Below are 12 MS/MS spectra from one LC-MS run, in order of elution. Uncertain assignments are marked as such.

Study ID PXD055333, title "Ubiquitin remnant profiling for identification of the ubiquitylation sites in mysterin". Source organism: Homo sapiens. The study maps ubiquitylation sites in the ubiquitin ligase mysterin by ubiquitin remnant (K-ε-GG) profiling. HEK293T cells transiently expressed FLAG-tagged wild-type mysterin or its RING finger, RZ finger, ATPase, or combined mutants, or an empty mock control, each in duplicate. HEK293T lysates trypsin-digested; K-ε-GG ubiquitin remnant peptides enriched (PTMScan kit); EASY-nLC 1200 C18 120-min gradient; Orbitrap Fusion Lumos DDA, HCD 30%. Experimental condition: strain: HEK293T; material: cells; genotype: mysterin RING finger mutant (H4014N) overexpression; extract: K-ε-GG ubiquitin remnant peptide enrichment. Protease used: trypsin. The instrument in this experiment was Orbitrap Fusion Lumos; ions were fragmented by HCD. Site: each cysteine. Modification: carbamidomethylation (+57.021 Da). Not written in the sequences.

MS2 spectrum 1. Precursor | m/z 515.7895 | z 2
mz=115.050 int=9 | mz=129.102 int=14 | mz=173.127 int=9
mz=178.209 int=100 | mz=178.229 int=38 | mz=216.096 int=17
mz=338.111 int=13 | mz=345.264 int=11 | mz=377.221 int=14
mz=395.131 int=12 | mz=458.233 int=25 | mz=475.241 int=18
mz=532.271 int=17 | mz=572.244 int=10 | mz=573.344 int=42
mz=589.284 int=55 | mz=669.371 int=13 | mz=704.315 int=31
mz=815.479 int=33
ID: SQK(+114.04)PVMVK
Match confidence: strong
Runners-up: nothing close
PTMs: a diglycine remnant of ubiquitin on K3
Chemical formula: C44H79N13O13S
Explained intensity: 30%
Backbone bonds with an ion: 3 of 7
Protein: Large ribosomal subunit protein eL28 (RPL28, P46779)
What each peak is:
377.221,y3
573.344,y5
815.479,y6
216.096,b2
458.233,b3
129.102,y1-H2O

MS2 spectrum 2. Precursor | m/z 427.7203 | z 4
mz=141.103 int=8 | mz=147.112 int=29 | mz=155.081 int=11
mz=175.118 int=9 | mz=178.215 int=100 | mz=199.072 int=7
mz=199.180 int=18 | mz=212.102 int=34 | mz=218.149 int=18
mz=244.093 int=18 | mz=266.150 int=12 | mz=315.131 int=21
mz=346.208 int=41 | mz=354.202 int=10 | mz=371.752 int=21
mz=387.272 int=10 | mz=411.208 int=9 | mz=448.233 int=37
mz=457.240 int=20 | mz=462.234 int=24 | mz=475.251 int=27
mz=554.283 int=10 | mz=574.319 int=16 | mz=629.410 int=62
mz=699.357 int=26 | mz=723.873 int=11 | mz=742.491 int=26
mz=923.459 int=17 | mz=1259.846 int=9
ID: GMHQK(+114.04)GGIPNVEGAAK
Match confidence: strong
Runners-up: nothing close
PTMs: a diglycine remnant of ubiquitin on K5
Chemical formula: C71H118N24O23S
Explained intensity: 29%
Backbone bonds with an ion: 6 of 15
Protein: Guanine nucleotide-binding protein-like 3 (GNL3, Q9BVP2)
What each peak is:
147.112,y1
218.149,y2
346.208,y4
475.251,y5
574.319,y6
923.459,b8
462.234,b8++
457.240,y5-H2O

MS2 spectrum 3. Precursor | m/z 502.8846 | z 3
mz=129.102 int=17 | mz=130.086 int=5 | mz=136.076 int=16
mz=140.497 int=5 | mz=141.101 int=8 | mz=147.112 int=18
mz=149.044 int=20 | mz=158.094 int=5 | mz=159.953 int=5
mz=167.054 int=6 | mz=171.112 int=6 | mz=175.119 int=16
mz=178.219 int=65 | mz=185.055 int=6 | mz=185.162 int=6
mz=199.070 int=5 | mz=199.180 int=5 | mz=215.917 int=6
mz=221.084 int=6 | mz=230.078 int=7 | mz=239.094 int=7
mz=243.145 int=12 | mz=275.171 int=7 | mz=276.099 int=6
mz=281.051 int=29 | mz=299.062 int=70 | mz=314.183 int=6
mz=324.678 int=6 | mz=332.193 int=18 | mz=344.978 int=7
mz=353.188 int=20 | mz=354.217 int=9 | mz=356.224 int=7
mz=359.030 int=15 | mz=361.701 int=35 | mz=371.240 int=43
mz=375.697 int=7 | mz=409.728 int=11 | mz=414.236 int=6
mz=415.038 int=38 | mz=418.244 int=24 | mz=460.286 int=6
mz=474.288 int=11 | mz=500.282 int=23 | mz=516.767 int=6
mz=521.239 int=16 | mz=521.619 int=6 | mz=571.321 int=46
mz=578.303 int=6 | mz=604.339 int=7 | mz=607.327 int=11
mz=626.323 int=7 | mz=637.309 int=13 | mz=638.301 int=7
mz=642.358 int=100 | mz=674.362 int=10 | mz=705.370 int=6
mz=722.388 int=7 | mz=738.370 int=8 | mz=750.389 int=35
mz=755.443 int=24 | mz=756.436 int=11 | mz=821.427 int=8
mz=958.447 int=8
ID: DNSTMGYMM(+15.99)AK(+114.04)K
Match confidence: strong
Runners-up: DNSTMGYM(+15.99)MAK(+114.04)K (very weak)
PTMs: oxidation on M9 and a diglycine remnant of ubiquitin on K11
Chemical formula: C60H99N17O22S3
Explained intensity: 15%
Backbone bonds with an ion: 6 of 11
What each peak is (best match):
147.112,y1
460.286,y3
607.327,y4
738.370,y5
958.447,y7
230.078,b2
129.102,y1-H2O
130.086,y1-NH3
371.240,y2-H2O
674.362,y5-CH4SO
136.076,Imm-Y

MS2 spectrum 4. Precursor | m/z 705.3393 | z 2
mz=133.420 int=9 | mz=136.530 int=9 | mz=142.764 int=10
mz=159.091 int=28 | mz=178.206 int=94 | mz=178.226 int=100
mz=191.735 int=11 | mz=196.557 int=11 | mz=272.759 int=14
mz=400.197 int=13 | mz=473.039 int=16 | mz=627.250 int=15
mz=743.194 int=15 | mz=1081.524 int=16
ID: AAWAEYEAEK(+114.04)K
Match confidence: weak
Runners-up: nothing close
What each peak is:
1081.524,y8
400.197,b4
159.091,Imm-W

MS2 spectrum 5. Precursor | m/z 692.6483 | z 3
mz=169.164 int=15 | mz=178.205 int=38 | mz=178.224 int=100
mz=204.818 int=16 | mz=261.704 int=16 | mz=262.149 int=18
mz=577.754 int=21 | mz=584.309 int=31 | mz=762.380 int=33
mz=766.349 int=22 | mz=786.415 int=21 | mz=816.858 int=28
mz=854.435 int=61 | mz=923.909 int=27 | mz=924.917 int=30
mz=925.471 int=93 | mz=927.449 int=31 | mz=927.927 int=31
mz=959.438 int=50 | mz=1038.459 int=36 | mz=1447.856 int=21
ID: GTADVTHDLQEM(+15.99)K(+114.04)EESR
Match confidence: strong
Runners-up: nothing close
PTMs: oxidation on M12 and a diglycine remnant of ubiquitin on K13
Chemical formula: C82H134N26O35S
Explained intensity: 29%
Backbone bonds with an ion: 7 of 16
Protein: Solute carrier family 2, facilitated glucose transporter member 1 (SLC2A1, P11166)
What each peak is:
262.149,y2
762.380,y5
1038.459,y7
766.349,y11++
816.858,y12++
923.909,y14++
959.438,y15++

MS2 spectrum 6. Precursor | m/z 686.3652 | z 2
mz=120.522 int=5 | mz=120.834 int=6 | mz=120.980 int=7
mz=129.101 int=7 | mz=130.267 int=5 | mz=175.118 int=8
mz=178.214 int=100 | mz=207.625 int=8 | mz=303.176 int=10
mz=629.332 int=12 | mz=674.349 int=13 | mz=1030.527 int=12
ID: IDINK(+114.04)EIEQR
Match confidence: strong
Runners-up: nothing close
PTMs: a diglycine remnant of ubiquitin on K5
Chemical formula: C57H98N18O21
Explained intensity: 22%
Backbone bonds with an ion: 4 of 9
Protein: Desmoglein-2 (DSG2, Q14126)
What each peak is:
175.118,y1
303.176,y2
674.349,y5
1030.527,y7

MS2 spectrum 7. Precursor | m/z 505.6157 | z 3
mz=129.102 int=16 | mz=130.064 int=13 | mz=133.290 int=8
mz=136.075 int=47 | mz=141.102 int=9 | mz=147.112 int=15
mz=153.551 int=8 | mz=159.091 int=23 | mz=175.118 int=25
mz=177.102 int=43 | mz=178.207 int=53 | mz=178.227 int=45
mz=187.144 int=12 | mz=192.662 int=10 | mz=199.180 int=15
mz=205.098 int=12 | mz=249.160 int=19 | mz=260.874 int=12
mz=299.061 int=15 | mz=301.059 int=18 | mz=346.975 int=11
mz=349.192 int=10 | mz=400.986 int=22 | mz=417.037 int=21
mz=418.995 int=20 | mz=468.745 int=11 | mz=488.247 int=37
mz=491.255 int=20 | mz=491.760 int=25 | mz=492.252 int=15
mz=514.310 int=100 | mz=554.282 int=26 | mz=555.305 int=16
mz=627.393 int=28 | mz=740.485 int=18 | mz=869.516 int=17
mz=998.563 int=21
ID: GFLAQEELLPK(+114.04)R
Match confidence: very strong
Runners-up: nothing close
PTMs: a diglycine remnant of ubiquitin on K11
Chemical formula: C68H111N19O20
Explained intensity: 34%
Backbone bonds with an ion: 7 of 11
Protein: Merlin (NF2, P35240)
What each peak is:
175.118,y1
514.310,y3
627.393,y4
740.485,y5
869.516,y6
998.563,y7
205.098,b2
555.305,y8-NH3++
177.102,a2

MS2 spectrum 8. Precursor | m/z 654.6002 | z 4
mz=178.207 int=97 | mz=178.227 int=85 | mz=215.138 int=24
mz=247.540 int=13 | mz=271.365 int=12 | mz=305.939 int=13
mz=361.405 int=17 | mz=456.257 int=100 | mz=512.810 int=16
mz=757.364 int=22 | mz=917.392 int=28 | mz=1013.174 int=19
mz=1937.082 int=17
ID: EIVHKPGPITLTVAK(+114.04)CWDPSPR
Match confidence: very weak
Runners-up: EIVHK(+114.04)PGPITLTVAKCWDPSPR (very weak)
What each peak is (best match):
456.257,y4
757.364,y6
917.392,y7
215.138,a2

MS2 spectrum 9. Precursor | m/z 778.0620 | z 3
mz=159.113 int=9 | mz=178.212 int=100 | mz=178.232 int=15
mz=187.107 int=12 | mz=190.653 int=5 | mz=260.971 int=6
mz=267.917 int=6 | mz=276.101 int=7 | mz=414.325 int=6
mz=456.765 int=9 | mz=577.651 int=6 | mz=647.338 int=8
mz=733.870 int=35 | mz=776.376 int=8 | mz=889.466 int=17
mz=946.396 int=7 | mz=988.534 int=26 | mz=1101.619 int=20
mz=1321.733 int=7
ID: SVVCSDVEQQVIVIEEEK(+114.04)K
Match confidence: strong
Runners-up: nothing close
PTMs: a diglycine remnant of ubiquitin on K18
Chemical formula: C98H166N26O37S
Explained intensity: 33%
Backbone bonds with an ion: 6 of 18
Protein: Probable ATP-dependent RNA helicase DDX46 (DDX46, Q7L014)
What each peak is:
647.338,y4
776.376,y5
889.466,y6
988.534,y7
1101.619,y8
187.107,b2
159.113,a2

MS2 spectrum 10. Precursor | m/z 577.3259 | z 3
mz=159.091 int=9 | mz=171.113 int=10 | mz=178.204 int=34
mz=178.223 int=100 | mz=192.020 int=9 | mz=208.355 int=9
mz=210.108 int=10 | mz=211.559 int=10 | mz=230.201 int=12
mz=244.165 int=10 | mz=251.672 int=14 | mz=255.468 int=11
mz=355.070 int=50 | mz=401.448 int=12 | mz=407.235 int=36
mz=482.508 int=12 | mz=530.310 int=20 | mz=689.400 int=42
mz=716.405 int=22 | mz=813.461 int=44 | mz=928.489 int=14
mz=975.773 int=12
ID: K(+114.04)LYGLLDPSVFHVK
Match confidence: strong
Runners-up: nothing close
PTMs: a diglycine remnant of ubiquitin on K1
Chemical formula: C82H128N20O21
Explained intensity: 35%
Backbone bonds with an ion: 5 of 13
Protein: Nucleolar complex protein 4 homolog (NOC4L, Q9BVI4)
What each peak is:
530.310,y4
716.405,y6
813.461,y7
407.235,y7++
928.489,y8
689.400,b5

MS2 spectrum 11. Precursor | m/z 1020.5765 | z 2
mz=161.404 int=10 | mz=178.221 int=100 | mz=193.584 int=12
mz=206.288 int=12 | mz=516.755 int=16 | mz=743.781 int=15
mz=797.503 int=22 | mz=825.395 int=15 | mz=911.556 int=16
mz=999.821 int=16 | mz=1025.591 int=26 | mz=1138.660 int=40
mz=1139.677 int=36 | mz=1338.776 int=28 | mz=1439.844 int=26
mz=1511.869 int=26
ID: ESVLTATSILNNPIVK(+114.04)AR
Match confidence: strong
Runners-up: nothing close
PTMs: a diglycine remnant of ubiquitin on K16
Chemical formula: C88H154N26O29
Explained intensity: 38%
Backbone bonds with an ion: 6 of 17
Protein: DBIRD complex subunit ZNF326 (ZNF326, Q5BKZ1)
What each peak is:
797.503,y6
911.556,y7
1025.591,y8
1138.660,y9
1338.776,y11
1439.844,y12

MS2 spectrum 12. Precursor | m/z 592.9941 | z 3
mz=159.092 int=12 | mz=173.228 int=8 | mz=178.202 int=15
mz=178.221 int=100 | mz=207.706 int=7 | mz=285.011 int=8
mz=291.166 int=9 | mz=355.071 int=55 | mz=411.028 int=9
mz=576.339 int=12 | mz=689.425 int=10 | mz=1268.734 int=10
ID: LK(+114.04)QSMWSLLTALSGK
Match confidence: weak
Runners-up: nothing close
What each peak is:
291.166,y3
576.339,y6
689.425,y7
159.092,Imm-W